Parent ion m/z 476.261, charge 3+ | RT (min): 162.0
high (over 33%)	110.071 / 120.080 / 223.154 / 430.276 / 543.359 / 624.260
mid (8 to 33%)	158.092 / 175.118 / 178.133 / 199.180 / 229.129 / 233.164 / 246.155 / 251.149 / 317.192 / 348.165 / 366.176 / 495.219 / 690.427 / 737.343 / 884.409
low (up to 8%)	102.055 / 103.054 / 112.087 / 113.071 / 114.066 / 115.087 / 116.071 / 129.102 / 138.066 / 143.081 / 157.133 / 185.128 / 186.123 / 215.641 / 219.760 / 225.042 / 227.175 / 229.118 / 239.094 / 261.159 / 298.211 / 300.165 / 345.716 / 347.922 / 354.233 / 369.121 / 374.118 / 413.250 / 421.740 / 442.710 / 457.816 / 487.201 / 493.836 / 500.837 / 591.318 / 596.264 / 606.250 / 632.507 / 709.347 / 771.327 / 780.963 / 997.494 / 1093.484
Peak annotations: 175.118 y1 +R | 246.155 y2 +A | 317.192 y3 +A | 430.276 y4 +I | 215.641 y4^2+ | 543.359 y5 +L | 690.427 y6 +F | 345.716 y6^2+ | 251.149 b2 +HI | 366.176 b3 +D | 495.219 b4 +E | 624.260 b5 +E | 737.343 b6 +I | 884.409 b7 +F | 442.710 b7^2+ | 997.494 b8 +L | 158.092 y1-NH3 | 229.129 y2-NH3 | 300.165 y3-NH3 | 413.250 y4-NH3 | 348.165 b3-H2O | 606.250 b5-H2O | 223.154 a2 | 596.264 a5 | 709.347 a6 | 115.087 int. AA-CO | 143.081 int. AA | 157.133 int. IA-CO | 185.128 int. IA | 199.180 int. LI-CO | 227.175 int. LI | 229.118 int. ID | 233.164 int. IF-CO | 261.159 int. IF | 298.211 int. LIA | 374.118 int. DEE | 487.201 int. IDEE | 102.055 Imm-E | 110.071 Imm-H | 112.087 Imm-R-NH3 | 120.080 Imm-F
Assignment: HIDEEIFLIAAR (prob. 99%)
Mods: none | Calculated monoisotopic mass: 1425.7616 Da | Bond coverage: 10 of 11 | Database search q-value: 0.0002 | Protein match: Malic enzyme (Bma-men-1.1, A0A4E9FFV8) | Position in protein: 486-497 | Protein's organism: Brugia malayi | Precursor neutral mass: 1425.761 Da | Residues the ladder does not order: H1-I2

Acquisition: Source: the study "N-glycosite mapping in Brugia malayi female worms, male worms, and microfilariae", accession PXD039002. Species of origin: Brugia malayi. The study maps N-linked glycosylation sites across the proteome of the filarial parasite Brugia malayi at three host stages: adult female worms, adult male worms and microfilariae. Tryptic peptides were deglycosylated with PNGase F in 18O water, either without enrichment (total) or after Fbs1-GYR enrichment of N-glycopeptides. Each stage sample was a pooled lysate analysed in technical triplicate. The sample: material: whole worms; time: adult male; treatment: PNGase F deglycosylation in 18O water; extract: total tryptic peptides (no enrichment). For digestion, trypsin was used. Which instrument? Q Exactive.